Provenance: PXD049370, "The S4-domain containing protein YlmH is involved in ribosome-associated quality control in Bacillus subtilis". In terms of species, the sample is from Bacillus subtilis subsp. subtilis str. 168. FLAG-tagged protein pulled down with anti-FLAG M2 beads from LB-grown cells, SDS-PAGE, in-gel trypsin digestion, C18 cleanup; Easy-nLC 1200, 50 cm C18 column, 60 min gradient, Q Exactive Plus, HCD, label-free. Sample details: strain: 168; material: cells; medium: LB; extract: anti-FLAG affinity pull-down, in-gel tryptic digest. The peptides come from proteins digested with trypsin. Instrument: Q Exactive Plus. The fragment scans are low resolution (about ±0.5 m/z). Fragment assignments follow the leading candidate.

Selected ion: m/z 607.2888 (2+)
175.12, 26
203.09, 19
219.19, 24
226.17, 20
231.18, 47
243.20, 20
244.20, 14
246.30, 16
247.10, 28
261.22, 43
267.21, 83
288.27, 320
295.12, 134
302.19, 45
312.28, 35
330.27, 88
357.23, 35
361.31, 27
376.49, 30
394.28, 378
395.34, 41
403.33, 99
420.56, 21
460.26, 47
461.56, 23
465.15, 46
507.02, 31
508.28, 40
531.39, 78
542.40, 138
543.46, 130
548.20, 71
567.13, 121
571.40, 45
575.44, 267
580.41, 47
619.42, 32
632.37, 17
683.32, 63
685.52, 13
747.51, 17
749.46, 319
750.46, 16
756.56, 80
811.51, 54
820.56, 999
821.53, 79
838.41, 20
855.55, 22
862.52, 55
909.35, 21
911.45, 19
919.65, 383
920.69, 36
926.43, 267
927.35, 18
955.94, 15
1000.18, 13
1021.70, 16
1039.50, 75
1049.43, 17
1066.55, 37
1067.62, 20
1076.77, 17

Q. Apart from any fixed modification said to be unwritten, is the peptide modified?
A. Yes - oxidation on M1 and oxidation on M5.

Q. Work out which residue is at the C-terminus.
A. R (arginine).

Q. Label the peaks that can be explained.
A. y1 +R = 175.12, y2 +I = 288.27, y3 +D = 403.33, y4 +Q = 531.39, y6 +M(+15.99)A = 749.46, y7 +A = 820.56, y8 +V = 919.65, y9 +F = 1066.55, b2 +M(+15.99)F = 295.12, b3 +V = 394.28, b6 +AM(+15.99)A = 683.32, b7 +Q = 811.51, b8 +D = 926.43, b9 +I = 1039.50, b8-NH3 = 909.35, a2 = 267.21, b3 M+1 = 395.34, y6 M+1 = 750.46, y7 M+1 = 821.53, y8 M+1 = 920.69, b8 M+1 = 927.35, y9 M+1 = 1067.62

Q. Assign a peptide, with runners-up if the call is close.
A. M(+15.99)FVAM(+15.99)AQDIR (almost certain, 99%)

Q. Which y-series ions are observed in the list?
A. y1, y2, y3, y4, y6, y7, y8 and y9.

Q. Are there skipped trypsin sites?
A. There are none.

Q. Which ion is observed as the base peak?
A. Ion: y7. m/z: 820.56. Corresponds to the last 7 residues (AMAQDIR), charge 1+.